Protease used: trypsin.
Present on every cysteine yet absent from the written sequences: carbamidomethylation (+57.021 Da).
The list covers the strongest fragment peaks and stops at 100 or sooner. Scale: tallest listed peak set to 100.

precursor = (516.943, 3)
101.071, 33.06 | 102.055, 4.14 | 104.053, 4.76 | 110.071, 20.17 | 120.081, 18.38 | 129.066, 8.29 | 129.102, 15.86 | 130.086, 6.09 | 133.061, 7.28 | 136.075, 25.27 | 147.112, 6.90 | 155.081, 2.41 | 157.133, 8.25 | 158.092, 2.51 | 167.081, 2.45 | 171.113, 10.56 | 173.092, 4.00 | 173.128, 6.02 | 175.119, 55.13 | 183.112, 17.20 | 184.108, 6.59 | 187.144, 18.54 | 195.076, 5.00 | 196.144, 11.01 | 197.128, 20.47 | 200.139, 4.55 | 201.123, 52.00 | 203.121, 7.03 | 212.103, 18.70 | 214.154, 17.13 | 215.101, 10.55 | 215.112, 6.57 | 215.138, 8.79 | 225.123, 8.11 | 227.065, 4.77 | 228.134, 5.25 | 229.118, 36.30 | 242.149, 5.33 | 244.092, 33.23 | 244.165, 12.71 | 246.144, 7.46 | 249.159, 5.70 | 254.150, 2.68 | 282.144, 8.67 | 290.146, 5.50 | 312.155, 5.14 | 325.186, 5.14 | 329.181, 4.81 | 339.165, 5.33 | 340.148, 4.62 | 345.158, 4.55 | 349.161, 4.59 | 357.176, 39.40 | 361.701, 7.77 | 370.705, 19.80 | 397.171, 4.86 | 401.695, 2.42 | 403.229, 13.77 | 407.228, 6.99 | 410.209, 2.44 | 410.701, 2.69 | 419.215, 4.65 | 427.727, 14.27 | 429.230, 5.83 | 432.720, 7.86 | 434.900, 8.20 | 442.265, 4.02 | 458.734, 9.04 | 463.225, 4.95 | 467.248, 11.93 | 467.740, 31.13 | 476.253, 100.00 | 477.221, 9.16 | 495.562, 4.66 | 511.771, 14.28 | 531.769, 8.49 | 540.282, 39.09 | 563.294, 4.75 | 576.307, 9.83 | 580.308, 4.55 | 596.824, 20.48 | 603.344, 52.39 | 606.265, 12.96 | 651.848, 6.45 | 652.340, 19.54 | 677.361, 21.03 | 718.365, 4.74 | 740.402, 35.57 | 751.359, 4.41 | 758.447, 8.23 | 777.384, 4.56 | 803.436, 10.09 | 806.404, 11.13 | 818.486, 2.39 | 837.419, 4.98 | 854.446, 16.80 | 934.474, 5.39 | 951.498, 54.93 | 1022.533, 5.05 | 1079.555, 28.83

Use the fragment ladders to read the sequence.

Precursor at m/z 516.943 and 3+, hence neutral mass 1547.807 Da.

From the C-terminus, the y series, with water plus one proton (19.018) as its origin:
y1 175.119: +156.101 = R
y2 290.146: +115.027 = D
y3 403.229: +113.083 = L/I
y5 603.344: +200.115 = a mass that would fit L/I + S, or T + V
y6 740.402: +137.058 = H
y7 854.446: +114.044 = N
y8 951.498: +97.052 = P
y9 1022.533: +71.035 = A
y10 1079.555: +57.022 = G
How far from the last y ion to MH+? 469.26 = a gap that this step does not resolve

b ladder (N-terminus first), start = proton (1.007):
b2 229.118: +228.111 = a mass that would fit D + L/I, or E + V, or M + P
b3 357.176: +128.058 = Q

Joining the ladders at b 357.176 and y 1079.555: 113.09 = L/I

Sequence with mass gaps: {228.111}QLGAPNH{200.115}LDR. I and L are not distinguished.

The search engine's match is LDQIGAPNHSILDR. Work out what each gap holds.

228.111 Da is LD, whose residues add up to 228.111.
200.115 Da is SI, whose residues add up to 200.116.
Calculated mass 1547.806 Da; observed 1547.807 Da.

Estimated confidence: near certain
Fragment matches:
- 476.253: y8^2+
- 175.119: y1
- 951.498: y8
- 603.344: y5
- 201.123: a2
- 357.176: b3
- 540.282: y10^2+
- 229.118: b2
- 740.402: y6
- 244.092: internal DQ
- 101.071: Imm-Q
- 467.740: y8-NH3^2+
- 1079.555: y10
- 677.361: b7-H2O
- 596.824: y11^2+
- 110.071: Imm-H
- 370.705: y6^2+
- 652.340: y12-NH3^2+
- 212.103: internal PN
- 214.154: internal QI-CO
- 854.446: y7
- 511.771: y9^2+
- 427.727: y7^2+
- 403.229: y3
- 467.248: y8-H2O^2+
- 171.113: internal IG
- 531.769: y10-NH3^2+
- 129.066: internal GA
- 361.701: y6-H2O^2+
- 184.108: internal PN-CO
- 651.848: y12-H2O^2+
- 290.146: y2
- 934.474: y8-NH3
- 339.165: b3-H2O
- 242.149: internal QI
- 1022.533: y9
- 837.419: y7-NH3
- 329.181: a3
- 718.365: y13^2+
- 419.215: y7-NH3^2+
- 340.148: b3-NH3
- 349.161: internal PNH
- 580.308: b6-H2O
- 158.092: y1-NH3